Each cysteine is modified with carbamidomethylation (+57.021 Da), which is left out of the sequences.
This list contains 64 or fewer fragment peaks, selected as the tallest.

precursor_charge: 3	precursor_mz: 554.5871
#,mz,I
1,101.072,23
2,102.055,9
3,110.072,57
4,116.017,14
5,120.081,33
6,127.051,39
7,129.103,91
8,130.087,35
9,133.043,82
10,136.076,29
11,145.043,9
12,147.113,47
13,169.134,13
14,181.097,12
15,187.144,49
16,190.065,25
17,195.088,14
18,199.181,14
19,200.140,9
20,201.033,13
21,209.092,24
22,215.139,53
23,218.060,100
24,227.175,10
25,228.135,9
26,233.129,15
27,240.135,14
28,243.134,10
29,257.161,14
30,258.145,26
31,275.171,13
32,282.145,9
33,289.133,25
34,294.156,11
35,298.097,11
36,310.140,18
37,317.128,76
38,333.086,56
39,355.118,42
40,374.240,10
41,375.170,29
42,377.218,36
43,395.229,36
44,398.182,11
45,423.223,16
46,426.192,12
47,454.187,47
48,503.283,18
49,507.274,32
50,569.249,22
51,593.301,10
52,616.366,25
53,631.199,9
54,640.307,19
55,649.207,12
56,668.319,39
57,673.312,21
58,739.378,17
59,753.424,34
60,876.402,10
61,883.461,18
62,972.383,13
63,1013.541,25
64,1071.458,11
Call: CGVCGDPYHLEVQK - 99%
Chemical formula: C70H108N20O23S2
Calculated mass: 1660.7338 Da
Error: +3.4 ppm
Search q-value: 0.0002
Protein: Uncharacterized protein LOC116290838 (LOC116290838, A0A6P8HMD9)
Position in protein: 367-380
Observed mass: 1660.739 Da
Residues the ladder does not order: C1-G2, G5-D6, P7-Y8
Identified fragments: y1 147.113; y2 275.171; y3 374.240; y4 503.283; y5 616.366; y6 753.424; y6^2 377.218; y8 1013.541; y8^2 507.274; y10^2 593.301; y11^2 673.312; b2 218.060; b3 317.128; b6 649.207; y1-18 129.103; y1-17 130.087; y2-18 257.161; y2-17 258.145; b6-18 631.199; a1 133.043; a2 190.065; a3 289.133; int VQ-28 200.140; int LE-28 215.139; int VQ 228.135; int LE 243.134; int CGD 333.086; int PYH 398.182; int PYHLE 640.307; int PYHLEV 739.378; imm Q 101.072; imm E 102.055; imm H 110.072; imm Y 136.076

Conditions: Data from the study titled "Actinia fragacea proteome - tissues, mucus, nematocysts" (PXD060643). The sample was obtained from Actinia fragacea. Enzyme: trypsin. Spectra from Q Exactive HF, fragmentation method HCD.